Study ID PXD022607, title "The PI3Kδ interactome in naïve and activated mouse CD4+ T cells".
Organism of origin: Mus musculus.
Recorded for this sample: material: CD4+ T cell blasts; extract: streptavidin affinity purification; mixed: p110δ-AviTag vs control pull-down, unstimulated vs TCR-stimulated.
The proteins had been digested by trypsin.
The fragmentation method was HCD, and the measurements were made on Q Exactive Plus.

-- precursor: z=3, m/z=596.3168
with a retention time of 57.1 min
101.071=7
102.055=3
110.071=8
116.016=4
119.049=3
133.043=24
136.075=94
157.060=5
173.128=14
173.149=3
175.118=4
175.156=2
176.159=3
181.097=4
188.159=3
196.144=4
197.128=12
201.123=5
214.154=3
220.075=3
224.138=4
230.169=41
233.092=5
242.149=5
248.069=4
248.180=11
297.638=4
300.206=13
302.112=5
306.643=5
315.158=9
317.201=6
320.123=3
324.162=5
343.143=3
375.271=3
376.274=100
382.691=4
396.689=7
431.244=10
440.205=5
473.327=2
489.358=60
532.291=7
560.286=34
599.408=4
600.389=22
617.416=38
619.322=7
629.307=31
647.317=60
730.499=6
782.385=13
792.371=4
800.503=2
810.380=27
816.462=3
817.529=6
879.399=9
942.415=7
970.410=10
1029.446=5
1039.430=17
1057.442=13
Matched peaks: 376.274 (y1 +K[TMT6plex]); 489.358 (y2 +I); 617.416 (y3 +Q); 730.499 (y4 +L); 817.529 (y5 +S); 317.201 (b1 +[TMT6plex]-S); 431.244 (b2 +N); 560.286 (b3 +E); 647.317 (b4 +S); 810.380 (b5 +Y); 970.410 (b6 +C[Carbamidomethyl]); 1057.442 (b7 +S); 599.408 (y3-18); 600.389 (y3-17); 800.503 (y5-17); 629.307 (b4-18); 792.371 (b5-18); 1039.430 (b7-18); 532.291 (a3); 619.322 (a4); 782.385 (a5); 942.415 (a6); 1029.446 (a7); 173.128 (int. SL-28); 201.123 (int. SL); 214.154 (int. LQ-28); 220.075 (int. C[Carbamidomethyl]S-28); 242.149 (int. LQ); 248.069 (int. C[Carbamidomethyl]S); 101.071 (imm Q); 102.055 (imm E); 133.043 (imm C(cam)); 136.075 (imm Y); 230.169 (cleaved tag)
Best hit: [TMT6plex]-SNESYC[Carbamidomethyl]SLQIK[TMT6plex] (0.99)
Mods: a TMT 6/10/11-plex tag on the N-terminus, carbamidomethylation on C6 and a TMT 6/10/11-plex tag on K11
Mass error: -2.9 ppm
Intensity explained: 82%
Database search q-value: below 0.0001
From protein: Cap-specific mRNA (nucleoside-2'-O-)-methyltransferase 1 (Cmtr1, Q9DBC3)
Residues: 498-508
Taxon: Mus musculus
Neutral mass: 1785.929 Da